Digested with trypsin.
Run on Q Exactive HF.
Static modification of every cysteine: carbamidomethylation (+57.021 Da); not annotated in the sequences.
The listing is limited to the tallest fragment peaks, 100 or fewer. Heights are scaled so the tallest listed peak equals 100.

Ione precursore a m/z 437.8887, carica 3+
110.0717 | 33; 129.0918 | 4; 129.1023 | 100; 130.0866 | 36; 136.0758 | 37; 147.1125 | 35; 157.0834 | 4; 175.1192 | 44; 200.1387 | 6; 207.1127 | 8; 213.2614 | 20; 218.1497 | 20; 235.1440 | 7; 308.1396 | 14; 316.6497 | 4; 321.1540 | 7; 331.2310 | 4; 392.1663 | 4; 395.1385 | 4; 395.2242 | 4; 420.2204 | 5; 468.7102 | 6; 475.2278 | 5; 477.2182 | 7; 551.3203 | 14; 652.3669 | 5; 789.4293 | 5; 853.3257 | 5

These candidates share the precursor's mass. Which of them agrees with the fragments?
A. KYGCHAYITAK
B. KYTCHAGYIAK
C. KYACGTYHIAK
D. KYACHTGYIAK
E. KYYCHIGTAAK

(D)
Match counts for b and y ions: 2 for A, 4 for B, 5 for C, 7 for D and 2 for E.

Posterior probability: 0.99
Fragment annotation: 110.07 -> immonium H, 129.10 -> y1-18, 130.09 -> y1-17, 136.08 -> immonium Y, 147.11 -> y1, 200.14 -> y2-18, 218.15 -> y2, 331.23 -> y3, 395.14 -> YAC internal, 475.23 -> y8^2, 551.32 -> y5, 652.37 -> y6, 789.43 -> y7